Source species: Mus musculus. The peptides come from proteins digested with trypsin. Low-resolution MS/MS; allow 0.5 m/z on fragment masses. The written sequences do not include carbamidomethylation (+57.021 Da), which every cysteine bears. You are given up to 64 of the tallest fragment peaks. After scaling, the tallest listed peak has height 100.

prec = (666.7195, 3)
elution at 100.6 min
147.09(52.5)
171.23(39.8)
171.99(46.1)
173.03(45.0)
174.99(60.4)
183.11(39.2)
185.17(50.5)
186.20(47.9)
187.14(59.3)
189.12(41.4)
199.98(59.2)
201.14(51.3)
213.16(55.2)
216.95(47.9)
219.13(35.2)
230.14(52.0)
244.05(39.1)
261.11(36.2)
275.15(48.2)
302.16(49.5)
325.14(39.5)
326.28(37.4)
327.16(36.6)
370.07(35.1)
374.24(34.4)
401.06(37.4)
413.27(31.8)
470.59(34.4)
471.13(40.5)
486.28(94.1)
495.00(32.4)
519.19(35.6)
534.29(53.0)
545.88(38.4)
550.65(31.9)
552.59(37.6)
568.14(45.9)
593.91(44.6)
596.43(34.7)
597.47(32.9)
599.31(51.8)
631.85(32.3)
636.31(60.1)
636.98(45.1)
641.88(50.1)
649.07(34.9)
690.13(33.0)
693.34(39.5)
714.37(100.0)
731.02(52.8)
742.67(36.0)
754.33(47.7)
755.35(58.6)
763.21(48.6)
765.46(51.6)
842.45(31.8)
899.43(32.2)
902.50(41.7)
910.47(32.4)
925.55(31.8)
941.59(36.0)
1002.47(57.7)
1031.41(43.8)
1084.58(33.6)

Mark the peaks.
y(1)	147.09
y(2)	275.15
y(4)	486.28
y(5)	599.31
y(6)	714.37
y(8)	941.59
b(2)	213.16
b(9)	910.47
a(2)	185.17

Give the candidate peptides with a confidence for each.
VLNKLGGVEFNIDLPNKK (confident)

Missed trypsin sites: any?
Yes: after K4 and K17 (2 in all).

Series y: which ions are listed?
y1, y2, y4, y5, y6 and y8.

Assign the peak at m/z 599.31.
You are looking at y(5) at m/z 599.31, which corresponds to the last 5 residues (LPNKK), charge 1+.

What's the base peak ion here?
The peak at m/z 714.37 is the ion y(6), which here means the last 6 residues (DLPNKK), charge 1+.